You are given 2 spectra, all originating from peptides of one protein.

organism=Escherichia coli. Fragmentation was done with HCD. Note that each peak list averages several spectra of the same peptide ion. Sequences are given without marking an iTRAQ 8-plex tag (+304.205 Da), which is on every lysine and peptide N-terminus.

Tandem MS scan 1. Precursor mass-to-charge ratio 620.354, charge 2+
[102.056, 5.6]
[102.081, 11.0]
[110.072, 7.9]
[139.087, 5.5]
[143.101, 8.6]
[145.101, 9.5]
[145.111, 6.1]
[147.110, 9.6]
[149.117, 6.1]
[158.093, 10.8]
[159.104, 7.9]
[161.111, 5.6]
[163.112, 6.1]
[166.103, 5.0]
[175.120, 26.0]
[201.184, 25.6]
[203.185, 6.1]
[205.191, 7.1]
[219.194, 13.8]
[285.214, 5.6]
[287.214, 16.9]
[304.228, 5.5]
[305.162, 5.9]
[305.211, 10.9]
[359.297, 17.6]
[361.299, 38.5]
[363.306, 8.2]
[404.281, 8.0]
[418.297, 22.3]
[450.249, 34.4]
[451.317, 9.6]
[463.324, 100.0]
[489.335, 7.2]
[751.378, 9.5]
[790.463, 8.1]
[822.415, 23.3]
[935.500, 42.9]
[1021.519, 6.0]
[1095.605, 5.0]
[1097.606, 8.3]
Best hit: LASVDQFR
ID confidence: very high, 99%
Peak labels: y1-NH3 158.093, y1 175.120, y2-NH3 305.162, cleaved tag 305.211, b1 418.297, y3 450.249, b2 489.335, y6 751.378, b5 790.463, y7 822.415

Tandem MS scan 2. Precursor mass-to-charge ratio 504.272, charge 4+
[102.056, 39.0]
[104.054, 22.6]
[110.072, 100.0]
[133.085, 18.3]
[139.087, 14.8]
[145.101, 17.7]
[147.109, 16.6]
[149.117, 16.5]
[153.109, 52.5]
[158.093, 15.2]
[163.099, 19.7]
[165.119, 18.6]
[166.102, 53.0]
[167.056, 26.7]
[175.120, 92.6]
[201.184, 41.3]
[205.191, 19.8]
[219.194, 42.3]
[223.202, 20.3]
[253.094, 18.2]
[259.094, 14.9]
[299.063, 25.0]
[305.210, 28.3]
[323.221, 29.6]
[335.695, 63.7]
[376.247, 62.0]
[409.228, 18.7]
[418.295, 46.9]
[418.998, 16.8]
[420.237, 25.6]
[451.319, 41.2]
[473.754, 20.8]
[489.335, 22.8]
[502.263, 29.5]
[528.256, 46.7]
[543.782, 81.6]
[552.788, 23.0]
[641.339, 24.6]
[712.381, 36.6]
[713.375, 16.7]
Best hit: LHDFEGTVVAITHDR
ID confidence: very high, 99%
Peak labels: imm. E 102.056, imm. H 110.072, y1-NH3 158.093, y1 175.120, internal-HD 253.094, cleaved tag 305.210, b3^2+ 335.695, b4^2+ 409.228, b1 418.295, b5^2+ 473.754, b6^2+ 502.263, y4 528.256, b7-H2O^2+ 543.782, b7^2+ 552.788, y5 641.339, y6 712.381, y6 M+1 713.375

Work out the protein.
Energy-dependent translational throttle protein EttA (ettA, P0A9W3).

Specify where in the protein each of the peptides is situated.
LHDFEGTVVAITHDR (205-219), LASVDQFR (388-395).

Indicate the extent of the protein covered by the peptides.
That is 23 of 555 residues, so 4%.